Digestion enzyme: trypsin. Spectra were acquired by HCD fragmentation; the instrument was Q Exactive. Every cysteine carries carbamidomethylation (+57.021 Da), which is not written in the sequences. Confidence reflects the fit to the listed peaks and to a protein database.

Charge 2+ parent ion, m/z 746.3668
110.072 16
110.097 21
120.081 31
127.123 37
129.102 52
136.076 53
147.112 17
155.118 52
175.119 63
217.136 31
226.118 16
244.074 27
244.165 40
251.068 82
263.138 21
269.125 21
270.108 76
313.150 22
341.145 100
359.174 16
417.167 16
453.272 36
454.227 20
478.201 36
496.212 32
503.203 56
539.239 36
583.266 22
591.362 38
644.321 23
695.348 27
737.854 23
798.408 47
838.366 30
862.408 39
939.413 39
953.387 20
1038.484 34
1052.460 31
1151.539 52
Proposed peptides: no peptide assigned